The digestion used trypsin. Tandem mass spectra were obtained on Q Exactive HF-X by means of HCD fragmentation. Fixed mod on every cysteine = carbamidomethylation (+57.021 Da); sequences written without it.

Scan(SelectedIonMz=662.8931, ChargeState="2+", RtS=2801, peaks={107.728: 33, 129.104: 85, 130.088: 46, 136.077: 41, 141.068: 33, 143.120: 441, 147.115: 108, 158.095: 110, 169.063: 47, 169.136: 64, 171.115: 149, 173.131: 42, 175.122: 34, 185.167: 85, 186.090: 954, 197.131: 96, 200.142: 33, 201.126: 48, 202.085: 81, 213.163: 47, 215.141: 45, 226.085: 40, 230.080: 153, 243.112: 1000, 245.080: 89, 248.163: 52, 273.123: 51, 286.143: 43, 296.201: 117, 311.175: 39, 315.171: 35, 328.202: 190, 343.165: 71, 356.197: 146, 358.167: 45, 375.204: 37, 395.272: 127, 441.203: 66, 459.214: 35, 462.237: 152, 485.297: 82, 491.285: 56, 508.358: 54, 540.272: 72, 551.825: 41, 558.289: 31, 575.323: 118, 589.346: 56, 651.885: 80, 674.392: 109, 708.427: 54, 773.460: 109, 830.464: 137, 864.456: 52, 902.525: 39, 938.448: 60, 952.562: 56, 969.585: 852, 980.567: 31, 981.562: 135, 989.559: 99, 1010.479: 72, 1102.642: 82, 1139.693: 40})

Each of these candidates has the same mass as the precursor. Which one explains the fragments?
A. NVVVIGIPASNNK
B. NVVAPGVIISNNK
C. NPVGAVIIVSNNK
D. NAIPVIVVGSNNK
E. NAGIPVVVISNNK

Answer: E (NAGIPVVVISNNK). b and y ions matched in the spectrum: 3 for A, 4 for B, 5 for C, 6 for D and 12 for E.

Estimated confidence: 99%
Fragment assignments:
* 129.104 = y1-H2O
* 130.088 = y1-NH3
* 143.120 = GI-CO internal
* 147.115 = y1
* 158.095 = a2
* 169.063 = b2-NH3
* 169.136 = PV-CO internal
* 171.115 = GI internal
* 173.131 = IS-CO internal
* 185.167 = VI-CO internal
* 186.090 = b2
* 197.131 = PV internal
* 201.126 = IS internal
* 202.085 = SN internal
* 213.163 = VI internal
* 226.085 = b3-NH3
* 243.112 = b3
* 296.201 = PVV internal
* 315.171 = ISN internal
* 328.202 = a4
* 356.197 = b4
* 375.204 = y3
* 395.272 = PVVV internal
* 462.237 = y4
* 485.297 = y9(2+)
* 508.358 = PVVVI internal
* 575.323 = y5
* 674.392 = y6
* 773.460 = y7
* 952.562 = y9-NH3
* 969.585 = y9
* 1139.693 = y11